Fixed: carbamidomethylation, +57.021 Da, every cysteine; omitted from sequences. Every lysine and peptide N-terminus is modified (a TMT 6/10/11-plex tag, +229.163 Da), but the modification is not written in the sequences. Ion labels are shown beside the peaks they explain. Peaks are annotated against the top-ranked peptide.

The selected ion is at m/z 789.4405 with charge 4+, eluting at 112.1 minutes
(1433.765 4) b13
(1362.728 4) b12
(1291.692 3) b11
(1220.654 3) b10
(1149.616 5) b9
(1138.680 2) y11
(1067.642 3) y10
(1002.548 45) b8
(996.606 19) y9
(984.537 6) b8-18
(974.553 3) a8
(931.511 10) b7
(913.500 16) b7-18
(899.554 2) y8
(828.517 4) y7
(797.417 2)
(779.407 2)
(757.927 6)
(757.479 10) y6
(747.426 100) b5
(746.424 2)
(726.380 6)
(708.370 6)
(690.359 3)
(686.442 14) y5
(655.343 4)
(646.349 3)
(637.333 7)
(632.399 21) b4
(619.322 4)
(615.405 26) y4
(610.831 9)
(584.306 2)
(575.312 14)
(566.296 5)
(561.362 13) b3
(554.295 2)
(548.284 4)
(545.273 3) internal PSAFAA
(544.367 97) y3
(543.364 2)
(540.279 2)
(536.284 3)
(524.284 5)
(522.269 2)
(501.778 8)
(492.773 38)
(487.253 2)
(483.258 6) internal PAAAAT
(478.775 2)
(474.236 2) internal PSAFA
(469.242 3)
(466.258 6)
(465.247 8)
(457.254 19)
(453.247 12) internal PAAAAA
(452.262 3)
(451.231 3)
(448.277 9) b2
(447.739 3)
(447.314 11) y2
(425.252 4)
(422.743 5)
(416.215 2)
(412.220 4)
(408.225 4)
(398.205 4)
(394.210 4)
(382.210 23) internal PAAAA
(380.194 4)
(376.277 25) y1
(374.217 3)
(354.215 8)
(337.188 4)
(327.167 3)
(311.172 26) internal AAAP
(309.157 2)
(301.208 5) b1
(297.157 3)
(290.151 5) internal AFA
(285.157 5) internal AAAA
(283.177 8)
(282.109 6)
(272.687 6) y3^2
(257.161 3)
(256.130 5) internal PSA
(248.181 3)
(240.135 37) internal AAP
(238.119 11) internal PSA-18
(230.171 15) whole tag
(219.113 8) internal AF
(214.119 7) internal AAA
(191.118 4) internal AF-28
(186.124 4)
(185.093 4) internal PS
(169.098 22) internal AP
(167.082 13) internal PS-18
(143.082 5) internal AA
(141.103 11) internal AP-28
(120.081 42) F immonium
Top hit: AFLADPSAFAAAAPAAAATTAAPAAAAAPAK (confident, 99%)
Modified residues: only the fixed ones; Chemical formula: C138[13C]8H230N34[15N]2O41; Error: +3.2 ppm; Explained intensity: 73%; Backbone bonds with an ion: 23 of 30; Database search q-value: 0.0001; Source protein: Large ribosomal subunit protein uL10 (Rplp0, P14869); Observed mass: 3153.733 Da; Order not shown by the fragments: P6-S7, P14-T20

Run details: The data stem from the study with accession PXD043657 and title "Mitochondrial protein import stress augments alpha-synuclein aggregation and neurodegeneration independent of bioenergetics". Taxon: Mus musculus. The sample: material: spinal cord, Triton X-100 insoluble fraction; extract: 0.5% Triton X-100 insoluble fraction. Peptides were produced with trypsin as the protease. Analysis was carried out on Orbitrap Fusion Lumos.